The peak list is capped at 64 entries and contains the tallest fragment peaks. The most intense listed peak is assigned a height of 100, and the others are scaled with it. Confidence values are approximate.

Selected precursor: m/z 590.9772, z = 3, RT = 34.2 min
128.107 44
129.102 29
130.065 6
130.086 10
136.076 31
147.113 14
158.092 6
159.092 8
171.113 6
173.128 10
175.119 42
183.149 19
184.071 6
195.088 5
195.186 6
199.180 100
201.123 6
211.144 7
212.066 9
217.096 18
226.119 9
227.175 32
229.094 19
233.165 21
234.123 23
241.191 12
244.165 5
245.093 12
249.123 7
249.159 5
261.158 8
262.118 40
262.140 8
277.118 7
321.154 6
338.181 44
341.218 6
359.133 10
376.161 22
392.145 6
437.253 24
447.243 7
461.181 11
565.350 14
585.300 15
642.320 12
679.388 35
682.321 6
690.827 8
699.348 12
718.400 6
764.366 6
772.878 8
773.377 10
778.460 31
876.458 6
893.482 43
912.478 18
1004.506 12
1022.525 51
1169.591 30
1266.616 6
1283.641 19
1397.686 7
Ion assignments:
175.12: y(1)+ +R
338.18: y(2)+ +Y
437.25: y(3)+ +V
565.35: y(4)+ +K
679.39: y(5)+ +N
778.46: y(6)+ +V
893.48: y(7)+ +D
447.24: y(7)++
1022.53: y(8)+ +E
1169.59: y(9)+ +F
585.30: y(9)++
1283.64: y(10)+ +N
642.32: y(10)++
1397.69: y(11)+ +N
699.35: y(11)++
772.88: y(12)++ +F
227.18: b(2)+ +IL
158.09: y(1)-NH3+
321.15: y(2)-NH3+
876.46: y(7)-NH3+
1004.51: y(8)-H2O+
1266.62: y(10)-NH3+
690.83: y(11)-NH3++
764.37: y(12)-NH3++
199.18: a(2)+
229.09: internal NN
233.17: internal LF-CO
234.12: internal FN-CO
249.12: internal FE-CO
261.16: internal LF
262.12: internal FN
277.12: internal FE
376.16: internal FNN
392.15: internal FED
136.08: Y immonium
773.38: y(12)++ isotope
Likeliest peptide: ILFNNFEDVNKVYR 0.99
Chemical formula: C82H123N21O23
Calculated mass: 1769.9101 Da
Mass error: -0.2 ppm
Bonds covered: 12 of 13
Neutral mass: 1769.910 Da

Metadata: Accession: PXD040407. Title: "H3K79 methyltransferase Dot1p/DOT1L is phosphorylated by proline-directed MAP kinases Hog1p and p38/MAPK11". Source organism: Saccharomyces cerevisiae. Experimental condition: material: purified Dot1p protein (gel band). Protein cleavage by trypsin. Spectrometer: Q Exactive HF.